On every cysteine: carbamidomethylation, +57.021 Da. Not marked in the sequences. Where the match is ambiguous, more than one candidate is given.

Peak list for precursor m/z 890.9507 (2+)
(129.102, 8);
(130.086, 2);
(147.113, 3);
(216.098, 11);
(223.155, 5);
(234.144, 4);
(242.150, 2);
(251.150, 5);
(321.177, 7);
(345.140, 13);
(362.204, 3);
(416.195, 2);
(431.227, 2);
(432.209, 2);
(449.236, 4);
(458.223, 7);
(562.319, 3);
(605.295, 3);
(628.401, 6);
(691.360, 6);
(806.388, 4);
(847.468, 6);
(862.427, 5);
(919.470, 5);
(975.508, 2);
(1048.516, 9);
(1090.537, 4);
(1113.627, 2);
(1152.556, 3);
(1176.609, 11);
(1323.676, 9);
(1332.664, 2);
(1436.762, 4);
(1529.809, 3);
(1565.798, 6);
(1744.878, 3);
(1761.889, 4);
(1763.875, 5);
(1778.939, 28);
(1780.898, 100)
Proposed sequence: SQELFKELDEIQSSK (0.99)
Mods: none | Precursor error: -1.2 ppm | Share of listed intensity explained: 76% | Cleavages seen: 13 of 14 | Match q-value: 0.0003 | From protein: (S)-3-amino-2-methylpropionate transaminase (NEMVEDRAFT_v1g227385, A7SPT6) | Species: Nematostella vectensis | Precursor neutral mass: 1779.887 Da | Stretches of unproven order: S1-Q2
Annotated peaks: 129.10 [y1-H2O], 130.09 [y1-NH3], 147.11 [y1], 216.10 [b2], 234.14 [y2], 242.15 [internal IQ], 321.18 [y3], 345.14 [b3], 431.23 [y4-H2O], 432.21 [y4-NH3], 449.24 [y4], 458.22 [b4], 562.32 [y5], 605.30 [b5], 691.36 [y6], 806.39 [y7], 862.43 [b7], 919.47 [y8], 975.51 [b8], 1048.52 [y9], 1090.54 [b9], 1176.61 [y10], 1323.68 [y11], 1332.66 [b11], 1436.76 [y12], 1565.80 [y13], 1780.90 [precursor]

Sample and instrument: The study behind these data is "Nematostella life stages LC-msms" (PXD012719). Sample origin: Nematostella vectensis. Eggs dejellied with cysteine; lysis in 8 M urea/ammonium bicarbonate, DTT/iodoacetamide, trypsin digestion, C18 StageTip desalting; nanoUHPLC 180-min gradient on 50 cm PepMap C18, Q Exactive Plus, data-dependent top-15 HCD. The protease here was trypsin. The software merged each recognised isotope cluster into one peak at charge 1.